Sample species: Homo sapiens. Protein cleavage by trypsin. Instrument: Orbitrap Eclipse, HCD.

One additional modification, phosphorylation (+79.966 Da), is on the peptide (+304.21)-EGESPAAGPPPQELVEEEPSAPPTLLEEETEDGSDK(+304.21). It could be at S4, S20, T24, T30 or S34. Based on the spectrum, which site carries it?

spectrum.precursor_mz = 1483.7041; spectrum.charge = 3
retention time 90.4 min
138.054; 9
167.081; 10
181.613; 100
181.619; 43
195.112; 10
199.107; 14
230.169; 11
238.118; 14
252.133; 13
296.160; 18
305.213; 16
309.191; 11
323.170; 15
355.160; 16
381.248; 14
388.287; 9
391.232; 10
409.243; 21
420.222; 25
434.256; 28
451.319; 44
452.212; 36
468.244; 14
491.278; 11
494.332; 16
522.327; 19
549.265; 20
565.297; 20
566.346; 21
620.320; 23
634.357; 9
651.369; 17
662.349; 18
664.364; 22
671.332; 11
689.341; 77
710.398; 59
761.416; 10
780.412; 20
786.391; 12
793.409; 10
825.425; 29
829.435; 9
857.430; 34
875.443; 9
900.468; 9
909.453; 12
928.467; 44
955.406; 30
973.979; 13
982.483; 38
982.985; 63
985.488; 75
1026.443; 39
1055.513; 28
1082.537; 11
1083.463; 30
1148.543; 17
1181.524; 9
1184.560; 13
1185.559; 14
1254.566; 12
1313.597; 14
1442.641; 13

The modified residue is S4: (+304.21)-EGES(+79.97)PAAGPPPQELVEEEPSAPPTLLEEETEDGSDK(+304.21). Putting the modification on S4 matches b_6 at 955.406, b_7 at 1026.443 and b_8 at 1083.463; putting it on S20 does not. There is a fit between b_6 at 955.406, y_15^2 at 982.483 and b_7 at 1026.443 and S4, and none between b_6 at 955.406, y_15^2 at 982.483 and b_7 at 1026.443 and T24. Ion(s) b_6 at 955.406, y_15^2 at 982.483 and b_7 at 1026.443: match for S4, no match for T30.

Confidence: 99%
What each peak is:
y_1: 451.319
y_2: 566.346
y_4: 710.398
y_5: 825.425
y_7: 1055.513
y_8: 1184.560
y_9: 1313.597
y_10: 1442.641
y_15^2: 982.483
b_1: 434.256
b_2: 491.278
b_3: 620.320
b_6: 955.406
b_7: 1026.443
b_8: 1083.463
y_15-17^2: 973.979
b_4-98: 689.341
b_5-98: 786.391
b_6-98: 857.430
b_7-98: 928.467
b_8-98: 985.488
b_9-98: 1082.537
PP internal: 195.112
PT internal: 199.107
GPP internal: 252.133
PPT internal: 296.160
PPQ internal: 323.170
PQE internal: 355.160
PPTL internal: 409.243
PPPQ internal: 420.222
PPQE internal: 452.212
PQEL internal: 468.244
PPTLL internal: 522.327
PPPQE internal: 549.265
PPQEL internal: 565.297
PPTLLE internal: 651.369
PPPQEL internal: 662.349
PPQELV internal: 664.364
tag ion: 305.213
y_15^2 iso1: 982.985
y_8 iso1: 1185.559